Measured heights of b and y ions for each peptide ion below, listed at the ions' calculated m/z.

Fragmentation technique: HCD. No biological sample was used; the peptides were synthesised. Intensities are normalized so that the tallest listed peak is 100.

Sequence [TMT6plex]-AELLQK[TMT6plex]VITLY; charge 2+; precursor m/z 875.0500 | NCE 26
784.513  100 b(10)++
677.447  90 b(8)++
727.971  83 b(9)++
620.905  38 b(7)++
571.371  11 b(6)++
656.418  8 b(4)
1093.682  8 y(7)
430.250  7 b(2)
965.623  7 y(6)
543.334  6 b(3)
1206.766  6 y(8)
1319.850  6 y(9)
1240.803  5 b(7)
1448.893  5 y(10)
301.207  4 b(1)
1141.734  4 b(6)
509.297  2 y(4)
295.165  1 y(2)

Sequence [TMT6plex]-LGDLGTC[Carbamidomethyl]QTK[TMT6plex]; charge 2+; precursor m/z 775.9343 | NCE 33
515.303  100 b(3)
1036.566  45 y(7)
343.254  27 b(1)
376.276  25 y(1)
923.482  21 y(6)
1208.614  17 y(9)
477.323  16 y(2)
628.387  13 b(4)
765.413  13 y(4)
605.382  10 y(3)
685.408  10 b(5)
400.276  7 b(2)
786.456  7 b(6)
866.460  7 y(5)
946.487  7 b(7)
1074.545  6 b(8)
1151.593  4 y(8)
1175.593  4 b(9)

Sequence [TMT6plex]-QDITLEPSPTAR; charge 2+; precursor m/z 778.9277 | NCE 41
473.256  100 b(2)
628.341  72 y(6)
175.119  49 y(1)
687.387  42 b(4)
358.229  28 b(1)
586.340  26 b(3)
929.514  26 b(6)
800.472  23 b(5)
1084.600  19 y(10)
444.257  16 y(4)
971.516  10 y(9)
246.156  8 y(2)
870.468  7 y(8)
1199.627  7 y(11)
757.384  5 y(7)
1382.736  4 b(11)
531.289  3 y(5)
1113.599  3 b(8)
1026.567  2 b(7)
347.204  1 y(3)
1311.699  1 b(10)

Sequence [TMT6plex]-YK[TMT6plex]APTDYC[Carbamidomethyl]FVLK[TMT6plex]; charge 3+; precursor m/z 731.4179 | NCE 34
567.832  100 b(6)++
729.379  39 b(8)++
489.360  36 y(2)
376.276  31 y(1)
588.428  22 y(3)
802.913  19 b(9)++
735.497  18 y(4)
852.447  15 b(10)++
649.363  14 b(7)++
411.268  13 b(3)++
1058.591  11 y(6)
895.527  8 y(5)
375.749  7 b(2)++
510.318  6 b(5)++
393.234  4 b(1)
821.529  4 b(3)
750.491  3 b(2)
900.510  3 y(11)++
1134.656  3 b(6)
908.989  2 b(11)++
1173.618  2 y(7)
1371.718  2 y(9)
459.794  1 b(4)++

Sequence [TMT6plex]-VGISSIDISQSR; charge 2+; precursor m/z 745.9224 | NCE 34
590.326  100 y(5)
901.519  87 b(7)
1162.606  47 y(11)
329.239  40 b(1)
499.344  27 b(3)
992.501  27 y(9)
386.260  20 b(2)
175.119  13 y(1)
586.376  13 b(4)
673.408  13 b(5)
1014.603  13 b(8)
477.242  7 y(4)
705.353  7 y(6)
786.492  7 b(6)
1316.726  7 b(11)

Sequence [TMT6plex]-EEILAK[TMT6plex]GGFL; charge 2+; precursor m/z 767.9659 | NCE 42
488.255  100 b(2)
601.339  58 b(3)
714.424  48 b(4)
359.213  38 b(1)
785.461  29 b(5)
821.508  20 y(6)
750.471  18 y(5)
934.592  14 y(7)
571.863  11 b(6)++
628.884  11 b(8)++
600.374  10 b(7)++
1047.676  6 y(8)
1176.719  5 y(9)
702.419  4 b(9)++
279.170  1 y(2)

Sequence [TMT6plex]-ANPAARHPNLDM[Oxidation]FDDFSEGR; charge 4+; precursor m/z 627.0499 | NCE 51
415.250  100 b(2)
405.743  49 b(6)++
232.140  37 y(2)
595.283  31 y(5)
301.207  28 b(1)
474.272  28 b(7)++
448.215  25 y(4)
175.119  22 y(1)
579.820  18 b(9)++
583.340  16 b(4)
654.377  14 b(5)
710.310  14 y(6)
693.876  13 b(11)++
361.183  9 y(3)
825.337  6 y(7)
386.883  5 b(9)+++
413.172  5 y(7)++
810.478  5 b(6)
512.303  4 b(3)
636.362  4 b(10)++